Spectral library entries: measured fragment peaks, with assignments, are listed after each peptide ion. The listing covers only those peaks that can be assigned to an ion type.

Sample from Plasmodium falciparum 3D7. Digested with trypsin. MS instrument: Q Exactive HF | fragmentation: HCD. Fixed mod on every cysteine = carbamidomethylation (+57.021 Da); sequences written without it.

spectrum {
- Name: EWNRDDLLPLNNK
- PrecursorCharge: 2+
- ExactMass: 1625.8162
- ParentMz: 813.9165
129.10=87 y1-H2O
130.09=31 y1-NH3
147.11=43 y1
159.09=10 Imm-W
244.13=14 y2-NH3
261.16=37 y2
325.19=21 int(PLN)
358.17=18 y3-NH3
375.20=29 y3
568.31=23 y5-NH3
585.34=62 y5
805.40=11 p-NH3++
816.33=59 b6
929.41=50 b7
1014.50=52 a8
1042.50=100 b8
1252.61=26 b10
1366.68=13 b11
}
Confidence: 0.99

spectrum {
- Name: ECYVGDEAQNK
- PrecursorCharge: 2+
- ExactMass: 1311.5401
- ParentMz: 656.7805
101.07=12 Imm-Q
102.06=18 a1
129.10=86 y1-H2O
130.09=24 y1-NH3
133.04=17 Imm-C(cam)
136.08=100 Imm-Y
147.11=38 y1
244.13=14 y2-NH3
261.16=50 y2
262.09=11 a2
272.07=33 b2-H2O
290.08=25 b2
373.14=14 int(GDEA)
435.14=15 b3-H2O
453.14=14 b3
460.25=14 y4
589.29=13 y5
761.34=47 y7
860.41=26 y8
1023.47=12 y9
}
Confidence: 0.99